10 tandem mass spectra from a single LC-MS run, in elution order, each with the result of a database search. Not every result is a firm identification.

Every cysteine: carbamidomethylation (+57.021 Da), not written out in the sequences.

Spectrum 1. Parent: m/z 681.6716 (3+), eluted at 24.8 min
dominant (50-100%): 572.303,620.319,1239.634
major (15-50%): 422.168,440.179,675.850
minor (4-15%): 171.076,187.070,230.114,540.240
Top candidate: EGSTTVTQPADQQKPEAQK (tentative, 60%); or none of these (tentative, 40%)
Observed mass: 2041.993 Da
Peak assignments: y5 (572.30); y11 (1239.63); y11(2+) (620.32); b2 (187.07); internal TQ (230.11); internal PADQQ (540.24)

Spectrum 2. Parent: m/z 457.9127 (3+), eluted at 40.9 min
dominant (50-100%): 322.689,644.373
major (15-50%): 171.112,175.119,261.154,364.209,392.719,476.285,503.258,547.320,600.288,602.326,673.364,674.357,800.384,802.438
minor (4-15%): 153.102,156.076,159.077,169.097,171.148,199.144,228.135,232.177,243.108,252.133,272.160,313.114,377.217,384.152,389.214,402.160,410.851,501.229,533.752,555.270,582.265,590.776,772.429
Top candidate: VVNDTAVAVNQGGK (firm, 99%)
Modifications: none; Error: +0.6 ppm; Observed mass: 1370.716 Da
Peak assignments: y3 (261.15); y4 (389.21); y5 (503.26); y5(2+) (252.13); y6 (602.33); y7 (673.36); y8 (772.43); b2 (199.14); a2 (171.15); internal QGG (243.11); internal NDTA (402.16)
Apparently also in the isolation window: IGTPAVTTR/2 at m/z 458.27, with b2 (171.11); y1 (175.12); b3 (272.16); y3 (377.22); y4 (476.29); y5 (547.32); y6 (644.37); y8 (802.44)

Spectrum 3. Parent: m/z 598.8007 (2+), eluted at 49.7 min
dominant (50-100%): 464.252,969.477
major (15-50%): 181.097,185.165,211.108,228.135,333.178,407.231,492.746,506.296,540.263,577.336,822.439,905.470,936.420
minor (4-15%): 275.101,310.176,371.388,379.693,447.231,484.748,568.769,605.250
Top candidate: VQM(+15.99)SSAIGPYK (firm, 99%)
Modifications: oxidation on M3; Error: -3.2 ppm; Observed mass: 1195.587 Da
Peak assignments: y2 (310.18); y3 (407.23); y4 (464.25); y5 (577.34); y8 (822.44); y9 (969.48); b2 (228.14); y9-CH4SO (905.47); y10-H2O(2+) (540.26); b2-NH3 (211.11)

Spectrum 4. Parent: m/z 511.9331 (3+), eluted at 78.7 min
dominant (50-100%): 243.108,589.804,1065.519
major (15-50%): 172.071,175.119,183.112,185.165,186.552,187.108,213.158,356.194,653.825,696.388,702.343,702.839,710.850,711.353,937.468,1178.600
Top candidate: INGALQFRPCTEK (good, 90%)
Modifications: only the fixed ones; Error: +0.3 ppm; Observed mass: 1532.777 Da
Peak assignments: y7 (937.47); y8 (1065.52); y9 (1178.60); y9(2+) (589.80); y11(2+) (653.83); y12(2+) (710.85); b4 (356.19); y12-NH3(2+) (702.34); internal NG (172.07); internal NGA (243.11); y12-NH3(2+) isotope (702.84); y12(2+) isotope (711.35)

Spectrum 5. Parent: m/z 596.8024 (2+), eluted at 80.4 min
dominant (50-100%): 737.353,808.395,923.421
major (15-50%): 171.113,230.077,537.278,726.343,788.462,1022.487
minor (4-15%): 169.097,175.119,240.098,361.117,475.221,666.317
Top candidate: GLVDAAEYQAR (firm, 99%)
Modifications: none; Error: +1.5 ppm; Observed mass: 1191.590 Da
Peak assignments: y1 (175.12); y4 (537.28); y5 (666.32); y6 (737.35); y7 (808.40); y8 (923.42); y9 (1022.49); b2 (171.11)

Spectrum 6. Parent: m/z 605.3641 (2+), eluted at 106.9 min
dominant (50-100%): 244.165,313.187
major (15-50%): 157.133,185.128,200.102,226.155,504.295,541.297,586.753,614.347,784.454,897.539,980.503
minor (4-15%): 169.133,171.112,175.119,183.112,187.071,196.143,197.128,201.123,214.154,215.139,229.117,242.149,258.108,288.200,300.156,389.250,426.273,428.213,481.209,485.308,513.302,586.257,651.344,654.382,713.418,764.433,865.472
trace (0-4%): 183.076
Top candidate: IAQLAVEAGIPK (firm, 99%)
Modifications: none; Error: +0.6 ppm; Observed mass: 1208.714 Da
Peak assignments: y2 (244.17); y5 (485.31); y6 (614.35); y7 (713.42); y8 (784.45); y9 (897.54); y10(2+) (513.30); b2 (185.13); b3 (313.19); b4 (426.27); y2-H2O (226.16); y10-H2O(2+) (504.30); a2 (157.13); internal AV (171.11); internal AQ (200.10); internal VE-CO (201.12); internal QL-CO (214.15); internal VE (229.12); internal QL (242.15); internal EAG (258.11); internal AVE (300.16)

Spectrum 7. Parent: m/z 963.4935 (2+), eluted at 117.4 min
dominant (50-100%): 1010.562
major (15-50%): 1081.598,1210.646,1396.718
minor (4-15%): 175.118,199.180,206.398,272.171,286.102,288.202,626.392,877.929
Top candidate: LLSSEGEEAPSAEGPLAIR (good, 90%)
Modifications: none; Error: -0.9 ppm; Observed mass: 1924.972 Da
Peak assignments: y1 (175.12); y2 (288.20); y6 (626.39); y10 (1010.56); y11 (1081.60); y12 (1210.65); y14 (1396.72); a2 (199.18)

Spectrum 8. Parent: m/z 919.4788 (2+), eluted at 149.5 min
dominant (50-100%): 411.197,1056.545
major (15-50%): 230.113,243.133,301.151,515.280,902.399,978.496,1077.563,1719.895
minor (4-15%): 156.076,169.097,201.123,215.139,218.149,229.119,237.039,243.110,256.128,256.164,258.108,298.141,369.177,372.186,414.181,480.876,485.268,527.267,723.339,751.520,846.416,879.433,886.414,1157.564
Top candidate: TQAALLLQQMETVPASH (good, 90%)
Modifications: none; Error: +1.4 ppm; Observed mass: 1836.943 Da
Peak assignments: y1 (156.08); y2 (243.11); y4 (411.20); b2 (230.11); b3 (301.15); b4 (372.19); b5 (485.27); internal PAS (256.13); internal AAL (256.16)

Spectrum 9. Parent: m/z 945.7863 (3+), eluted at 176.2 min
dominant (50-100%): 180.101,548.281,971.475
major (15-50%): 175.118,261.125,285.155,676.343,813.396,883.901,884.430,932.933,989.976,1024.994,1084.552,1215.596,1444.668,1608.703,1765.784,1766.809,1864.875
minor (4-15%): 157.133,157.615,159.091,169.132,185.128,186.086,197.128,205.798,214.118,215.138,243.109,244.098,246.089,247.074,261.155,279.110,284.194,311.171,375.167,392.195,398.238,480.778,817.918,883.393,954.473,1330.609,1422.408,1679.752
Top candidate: LM(+15.99)NQANVAIVSAYNDMLSAHQPFER (firm, 99%)
Modifications: oxidation on M2; Error: -3.8 ppm; Observed mass: 2834.337 Da
Peak assignments: y1 (175.12); y4 (548.28); y5 (676.34); y6 (813.40); y7 (884.43); y8 (971.48); y9 (1084.55); y10 (1215.60); y11 (1330.61); y12 (1444.67); y15 (1765.78); y15(2+) (883.39); y16(2+) (932.93); y18(2+) (1024.99); b2 (261.13); b3 (375.17); b17 (1864.88); b2-CH4SO (197.13); b3-CH4SO (311.17); b9-NH3 (954.47); internal AI-CO (157.13); internal AI (185.13); internal AN (186.09); internal NV (214.12); internal NQ (243.11); internal DM (247.07); internal VAI (284.19); internal ANV (285.16); internal NVAI (398.24)

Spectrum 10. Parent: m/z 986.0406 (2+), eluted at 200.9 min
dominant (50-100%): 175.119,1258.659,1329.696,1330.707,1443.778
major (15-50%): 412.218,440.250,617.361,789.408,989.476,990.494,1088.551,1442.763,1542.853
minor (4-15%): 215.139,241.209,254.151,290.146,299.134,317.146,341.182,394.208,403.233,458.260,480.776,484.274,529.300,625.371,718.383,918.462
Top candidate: ASASLVIAGLVAEGDTLIDR (firm, 99%)
Modifications: none; Error: -0.9 ppm; Observed mass: 1970.067 Da
Peak assignments: y1 (175.12); y2 (290.15); y3 (403.23); y5 (617.36); y7 (789.41); y8 (918.46); y9 (989.48); y10 (1088.55); y12 (1258.66); y13 (1329.70); y14 (1442.76); b4 (317.15); b6 (529.30); b4-H2O (299.13); b5-H2O (412.22); internal TL (215.14); y13 isotope (1330.71); y14 isotope (1443.78)

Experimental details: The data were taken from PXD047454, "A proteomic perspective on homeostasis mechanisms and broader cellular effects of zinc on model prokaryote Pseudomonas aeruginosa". Origin (species): Pseudomonas aeruginosa PAO1. Cell pellets lysed in HEPES/SDS, benzonase, DTT/iodoacetamide, magnetic bead (SP3-like) clean-up, trypsin digestion; C18 nanoLC 240-min gradient on Q Exactive, DDA top10 and DIA 24 m/z windows. Sample conditions: material: cells; medium: M9 minimal medium; time: 16 h (mid-log phase). Proteins were digested with trypsin. MS used: Q Exactive.